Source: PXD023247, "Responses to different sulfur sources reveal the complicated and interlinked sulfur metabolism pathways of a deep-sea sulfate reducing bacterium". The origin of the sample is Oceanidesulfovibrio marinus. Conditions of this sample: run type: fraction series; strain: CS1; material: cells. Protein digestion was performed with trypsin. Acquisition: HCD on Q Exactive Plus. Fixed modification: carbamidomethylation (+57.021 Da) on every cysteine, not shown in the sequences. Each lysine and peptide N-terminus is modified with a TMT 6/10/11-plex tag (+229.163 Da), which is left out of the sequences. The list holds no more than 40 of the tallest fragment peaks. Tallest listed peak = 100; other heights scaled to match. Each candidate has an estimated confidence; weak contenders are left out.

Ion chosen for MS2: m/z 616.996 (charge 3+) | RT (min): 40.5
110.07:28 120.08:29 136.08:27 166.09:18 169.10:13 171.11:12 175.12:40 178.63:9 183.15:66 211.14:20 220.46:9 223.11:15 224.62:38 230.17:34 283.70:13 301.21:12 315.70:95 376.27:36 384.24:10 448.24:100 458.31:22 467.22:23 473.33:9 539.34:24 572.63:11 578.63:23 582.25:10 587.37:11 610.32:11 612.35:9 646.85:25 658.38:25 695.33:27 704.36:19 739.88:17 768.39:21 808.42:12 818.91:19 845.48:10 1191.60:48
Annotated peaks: b2 (448.24), y10 (1191.60), y1 (175.12), whole tag (230.17), y5 (695.33), immonium Y (136.08), b4 (658.38), y3 (467.22), b1 (301.21), y6 (808.42), b2-64 (384.24), y4 (582.25)
Best candidate: AM[Oxidation]PIPASQILDYER - 0.99
Modifications: oxidation on M2 | Elemental formula: C79[13C]4H134N19[15N]O25S | Backbone bonds with an ion: 8 of 13 | Protein match: Epoxyqueuosine reductase (DQK91_09475, A0A6P1ZHM7) | Protein positions: 100-113 | Neutral mass: 1847.966 Da